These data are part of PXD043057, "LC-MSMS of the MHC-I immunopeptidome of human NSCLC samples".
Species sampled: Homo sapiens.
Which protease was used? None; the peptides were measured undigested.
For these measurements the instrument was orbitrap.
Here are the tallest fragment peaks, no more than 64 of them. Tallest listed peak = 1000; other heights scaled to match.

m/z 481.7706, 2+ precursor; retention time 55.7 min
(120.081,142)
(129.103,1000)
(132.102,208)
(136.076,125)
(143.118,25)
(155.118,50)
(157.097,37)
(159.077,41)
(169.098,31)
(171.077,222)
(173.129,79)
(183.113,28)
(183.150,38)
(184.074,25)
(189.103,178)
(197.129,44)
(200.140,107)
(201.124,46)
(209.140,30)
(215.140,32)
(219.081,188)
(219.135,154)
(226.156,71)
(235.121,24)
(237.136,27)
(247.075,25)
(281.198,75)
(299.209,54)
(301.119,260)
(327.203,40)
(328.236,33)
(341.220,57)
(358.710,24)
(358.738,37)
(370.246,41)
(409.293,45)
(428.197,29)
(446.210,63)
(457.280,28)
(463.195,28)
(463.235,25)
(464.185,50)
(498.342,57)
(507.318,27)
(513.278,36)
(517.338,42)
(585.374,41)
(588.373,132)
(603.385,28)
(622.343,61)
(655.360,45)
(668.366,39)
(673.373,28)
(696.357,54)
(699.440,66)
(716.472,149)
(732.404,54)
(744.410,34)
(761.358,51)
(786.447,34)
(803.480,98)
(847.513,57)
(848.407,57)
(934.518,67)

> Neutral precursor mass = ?
Subtract 1.00728 from the m/z and multiply the result by 2: 961.527 Da.

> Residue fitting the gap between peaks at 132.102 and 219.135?
Subtraction gives 87.033, which matches the residue mass of serine (S) (87.032).

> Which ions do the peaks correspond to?
132.10 is y1 +L, 219.14 is y2 +S, 517.34 is y5 +KVA, 588.37 is y6 +A, 716.47 is y7 +K, 358.74 is y7²⁺, 847.51 is y8 +M, 247.08 is b2 +DM, 446.21 is b4 +KA, 673.37 is b6 +KV, 744.41 is b7 +A, 201.12 is y2-H2O, 699.44 is y7-NH3, 428.20 is b4-H2O, 655.36 is b6-H2O, 219.08 is a2, 299.21 is internal AKV, 328.24 is internal KAK, 370.25 is internal AKVA

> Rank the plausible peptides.
DMKAKVASL, probability 99%

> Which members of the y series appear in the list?
y1, y2, y5, y6, y7 and y8.